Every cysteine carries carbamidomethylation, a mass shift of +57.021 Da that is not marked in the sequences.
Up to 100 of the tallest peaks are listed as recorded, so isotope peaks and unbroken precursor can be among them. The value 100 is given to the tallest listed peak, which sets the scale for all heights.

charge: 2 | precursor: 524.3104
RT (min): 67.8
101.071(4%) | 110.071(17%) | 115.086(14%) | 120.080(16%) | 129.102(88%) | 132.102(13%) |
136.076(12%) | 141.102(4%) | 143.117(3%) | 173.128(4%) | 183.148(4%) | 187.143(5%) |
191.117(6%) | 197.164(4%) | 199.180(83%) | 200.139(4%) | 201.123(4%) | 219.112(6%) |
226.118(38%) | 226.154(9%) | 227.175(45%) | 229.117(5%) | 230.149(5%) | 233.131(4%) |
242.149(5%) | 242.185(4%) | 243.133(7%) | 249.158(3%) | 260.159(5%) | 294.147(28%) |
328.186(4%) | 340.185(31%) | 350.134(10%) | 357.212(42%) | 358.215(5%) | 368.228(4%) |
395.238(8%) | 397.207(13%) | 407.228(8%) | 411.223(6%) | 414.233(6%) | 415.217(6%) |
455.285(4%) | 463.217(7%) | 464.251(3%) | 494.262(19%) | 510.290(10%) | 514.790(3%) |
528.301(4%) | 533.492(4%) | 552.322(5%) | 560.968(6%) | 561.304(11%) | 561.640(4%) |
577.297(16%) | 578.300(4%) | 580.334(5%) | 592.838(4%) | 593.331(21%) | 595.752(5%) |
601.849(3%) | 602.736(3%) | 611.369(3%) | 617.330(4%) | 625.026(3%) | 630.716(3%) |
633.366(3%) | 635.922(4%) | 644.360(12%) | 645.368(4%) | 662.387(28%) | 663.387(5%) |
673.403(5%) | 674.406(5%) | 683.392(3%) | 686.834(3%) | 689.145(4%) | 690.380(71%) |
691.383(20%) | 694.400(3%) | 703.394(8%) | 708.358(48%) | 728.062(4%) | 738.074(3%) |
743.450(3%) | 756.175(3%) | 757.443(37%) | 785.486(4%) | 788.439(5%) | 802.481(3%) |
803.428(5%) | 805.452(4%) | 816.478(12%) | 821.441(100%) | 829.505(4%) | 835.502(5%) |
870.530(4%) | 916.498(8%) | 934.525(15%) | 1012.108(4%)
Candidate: LLLDVSIKM[Oxidation] - 99%
Modifications: oxidation on M9
Error: +1.6 ppm
Matched intensity: 38%
Backbone bonds with an ion: 7 of 8
Fragment annotation: y7 (821.441), a2 (199.180), y6 (708.358), b2 (227.175), y7-CH4SO (757.443), y2 (294.147), y5 (593.331), y4 (494.262), y8 (934.525), y6-CH4SO (644.360), y3 (407.228), LDVS internal (415.217), y7(2+) (411.223), y7-H2O (803.428), y2-CH4SO (230.149), b4 (455.285), y6-CH4SO+i (645.368), y8-CH4SO (870.530), LDV internal (328.186)

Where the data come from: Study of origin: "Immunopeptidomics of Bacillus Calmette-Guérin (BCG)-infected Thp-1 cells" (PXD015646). Recorded for this sample: organism: Homo sapiens infected with Mycobacterium bovis BCG; strain: THP-1; material: macrophage-like cells (PMA-differentiated); treatment: infection with BCG-GFP; extract: HLA class I-bound peptides (W6/32 immunoprecipitation); fraction: pooled even HPLC fractions. No digest: the peptides were measured without adding a protease. MS instrument: Orbitrap Fusion Lumos.